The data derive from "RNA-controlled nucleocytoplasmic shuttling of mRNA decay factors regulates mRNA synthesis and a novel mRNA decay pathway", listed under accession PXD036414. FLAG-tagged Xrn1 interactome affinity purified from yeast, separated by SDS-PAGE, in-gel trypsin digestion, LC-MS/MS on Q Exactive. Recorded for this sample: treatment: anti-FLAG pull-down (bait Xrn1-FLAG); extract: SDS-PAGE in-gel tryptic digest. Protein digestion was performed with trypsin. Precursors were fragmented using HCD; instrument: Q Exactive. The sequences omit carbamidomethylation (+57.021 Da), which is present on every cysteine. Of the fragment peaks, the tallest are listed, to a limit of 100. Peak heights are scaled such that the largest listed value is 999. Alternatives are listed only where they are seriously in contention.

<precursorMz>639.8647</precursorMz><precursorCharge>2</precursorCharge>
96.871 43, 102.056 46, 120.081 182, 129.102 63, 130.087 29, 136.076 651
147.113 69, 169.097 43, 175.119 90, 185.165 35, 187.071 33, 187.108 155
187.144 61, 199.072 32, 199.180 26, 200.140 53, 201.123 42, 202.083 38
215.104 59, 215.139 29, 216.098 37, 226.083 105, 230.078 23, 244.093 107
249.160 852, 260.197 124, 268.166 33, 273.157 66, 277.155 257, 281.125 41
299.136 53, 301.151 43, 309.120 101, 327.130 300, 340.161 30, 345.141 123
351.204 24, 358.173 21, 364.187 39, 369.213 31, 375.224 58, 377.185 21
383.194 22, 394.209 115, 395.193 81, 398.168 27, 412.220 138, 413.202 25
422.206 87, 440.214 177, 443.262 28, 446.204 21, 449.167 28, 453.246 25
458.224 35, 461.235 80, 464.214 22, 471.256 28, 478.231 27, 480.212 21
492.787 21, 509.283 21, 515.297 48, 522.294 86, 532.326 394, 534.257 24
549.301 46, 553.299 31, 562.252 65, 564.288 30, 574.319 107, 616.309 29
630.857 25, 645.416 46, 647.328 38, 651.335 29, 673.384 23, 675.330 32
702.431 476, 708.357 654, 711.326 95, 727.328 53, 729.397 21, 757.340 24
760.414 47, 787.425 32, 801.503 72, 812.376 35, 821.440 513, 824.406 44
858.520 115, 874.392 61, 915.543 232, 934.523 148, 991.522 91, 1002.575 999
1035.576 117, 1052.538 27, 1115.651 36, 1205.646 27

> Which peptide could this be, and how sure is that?
YLSGGVGIPFIR
Posterior probability: 99%
Could also be: none

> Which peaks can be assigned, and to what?
120.081 -> F immonium, 136.076 -> Y immonium, 175.119 -> y1+, 201.123 -> int LS, 202.083 -> int SGG, 249.160 -> a2+, 268.166 -> int GIP, 277.155 -> b2+, 301.151 -> int SGGV, 364.187 -> b3+, 478.231 -> b5+, 492.787 -> y10-H2O++, 515.297 -> y4-NH3+, 532.326 -> y4+, 616.309 -> b7-H2O+, 630.857 -> p-H2O++, 702.431 -> y6+, 729.397 -> b8-H2O+, 801.503 -> y7+, 858.520 -> y8+, 915.543 -> y9+, 991.522 -> b10+, 1002.575 -> y10+, 1115.651 -> y11+

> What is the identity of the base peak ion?
At m/z 1002.575: y10+, corresponding to the last 10 residues (SGGVGIPFIR), charge 1+.